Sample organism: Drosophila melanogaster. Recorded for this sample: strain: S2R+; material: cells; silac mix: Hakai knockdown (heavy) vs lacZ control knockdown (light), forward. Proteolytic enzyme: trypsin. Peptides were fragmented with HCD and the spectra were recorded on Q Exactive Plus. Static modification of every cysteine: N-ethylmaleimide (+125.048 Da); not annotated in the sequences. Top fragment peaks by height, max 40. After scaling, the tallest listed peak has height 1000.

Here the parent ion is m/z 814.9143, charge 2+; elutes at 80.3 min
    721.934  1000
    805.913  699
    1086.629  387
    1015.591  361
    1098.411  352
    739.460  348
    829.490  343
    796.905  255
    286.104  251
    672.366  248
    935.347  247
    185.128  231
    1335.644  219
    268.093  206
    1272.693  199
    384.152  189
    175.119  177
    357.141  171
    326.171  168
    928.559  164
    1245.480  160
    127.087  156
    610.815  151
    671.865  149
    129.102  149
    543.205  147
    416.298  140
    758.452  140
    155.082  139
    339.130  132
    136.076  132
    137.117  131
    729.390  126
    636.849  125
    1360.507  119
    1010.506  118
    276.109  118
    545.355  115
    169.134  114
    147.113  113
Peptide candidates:
* [Acetyl]-ENAGEASVANLDKLR	0.80
* something else	0.20
Measured neutral mass: 1627.814 Da
Fragment ions:
y1 175.119
y3 416.298
y6 758.452
y7 829.490
y8 928.559
y9 1015.591
y10 1086.629
y12 1272.693
y12 2+ 636.849
y13 2+ 672.366
y14 2+ 729.390
b2 286.104
b3 357.141
b5 543.205
b2-H2O 268.093
b3-H2O 339.130
precursor-H2O 2+ 805.913